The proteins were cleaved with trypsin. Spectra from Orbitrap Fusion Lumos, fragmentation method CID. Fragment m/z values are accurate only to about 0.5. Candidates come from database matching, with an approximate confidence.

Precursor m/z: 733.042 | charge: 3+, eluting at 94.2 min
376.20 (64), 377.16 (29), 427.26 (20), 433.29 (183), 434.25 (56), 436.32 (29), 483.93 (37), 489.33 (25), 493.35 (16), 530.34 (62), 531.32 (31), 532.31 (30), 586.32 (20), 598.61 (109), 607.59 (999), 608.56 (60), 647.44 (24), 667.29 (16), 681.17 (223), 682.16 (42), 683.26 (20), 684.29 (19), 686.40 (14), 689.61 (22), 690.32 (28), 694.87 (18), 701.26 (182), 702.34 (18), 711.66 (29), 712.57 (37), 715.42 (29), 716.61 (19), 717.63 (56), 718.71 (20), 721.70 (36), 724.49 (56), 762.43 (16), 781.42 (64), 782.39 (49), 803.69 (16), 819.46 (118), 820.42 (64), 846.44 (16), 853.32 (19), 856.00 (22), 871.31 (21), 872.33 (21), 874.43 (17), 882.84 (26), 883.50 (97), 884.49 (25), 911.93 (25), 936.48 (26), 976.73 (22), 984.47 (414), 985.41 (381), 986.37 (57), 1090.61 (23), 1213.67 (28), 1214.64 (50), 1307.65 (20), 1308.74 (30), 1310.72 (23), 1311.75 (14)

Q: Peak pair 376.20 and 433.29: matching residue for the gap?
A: Peak-to-peak difference 57.09; matches glycine (G), residue mass 57.02.

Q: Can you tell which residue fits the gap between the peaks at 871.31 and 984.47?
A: For a gap of 113.16, the match is leucine or isoleucine (L/I), with residue mass 113.08.

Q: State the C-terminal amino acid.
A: Lysine, written K.

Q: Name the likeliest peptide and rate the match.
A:
* [TMT6plex]-DYM[Oxidation]DTLPPTVGDDVGK[TMT6plex] (prob. 99%)

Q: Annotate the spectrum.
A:
| m/z | ion |
|---|---|
| 376.20 | y1 |
| 433.29 | y2 |
| 434.25 | y2 M+1 |
| 598.61 | y10-H2O(2+) |
| 607.59 | y10(2+) |
| 647.44 | y4 |
| 681.17 | b10-H2O(2+) |
| 819.46 | y6 |
| 820.42 | y6 M+1 |
| 871.31 | b5 |
| 984.47 | b6 |
| 1213.67 | y10 |

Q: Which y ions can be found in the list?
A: y1, y2, y4, y6 and y10.

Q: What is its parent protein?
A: Cleavage and polyadenylation specificity factor subunit 6 (CPSF6, Q16630), residues 51 to 66.

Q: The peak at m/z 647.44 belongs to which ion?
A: Ion y4 is the peak at m/z 647.44: the last 4 residues (DVGK), charge 1+.